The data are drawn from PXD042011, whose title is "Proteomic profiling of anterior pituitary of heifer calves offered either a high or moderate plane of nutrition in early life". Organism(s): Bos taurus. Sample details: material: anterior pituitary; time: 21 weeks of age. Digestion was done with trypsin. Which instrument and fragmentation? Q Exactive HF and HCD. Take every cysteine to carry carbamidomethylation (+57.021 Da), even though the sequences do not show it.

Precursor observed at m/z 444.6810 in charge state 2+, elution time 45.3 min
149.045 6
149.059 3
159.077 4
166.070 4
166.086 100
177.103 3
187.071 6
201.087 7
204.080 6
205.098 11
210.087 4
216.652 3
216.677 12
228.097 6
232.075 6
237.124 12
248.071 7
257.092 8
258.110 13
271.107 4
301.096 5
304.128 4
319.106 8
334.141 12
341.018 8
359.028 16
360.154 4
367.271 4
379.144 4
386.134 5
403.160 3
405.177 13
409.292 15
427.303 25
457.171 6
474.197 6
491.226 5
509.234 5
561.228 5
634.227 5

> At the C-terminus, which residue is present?
F (phenylalanine).

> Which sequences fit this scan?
{"FGEASCAF": "confident, 98%"}

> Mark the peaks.
ion	m/z
y1	166.086
y2	237.124
b2	205.098
b3	334.141
b4	405.177
y3-H2O	379.144
b5-H2O	474.197
b6-H2O	634.227
a2	177.103
int. AS	159.077
int. GE	187.071
int. EA	201.087
int. CA-CO	204.080
int. CA	232.075
int. SC	248.071
int. GEA	258.110
int. ASC-H2O	301.096
int. ASC	319.106

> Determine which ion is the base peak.
The peak at m/z 166.086 comes from y1, that is, the last residue (F), charge 1+.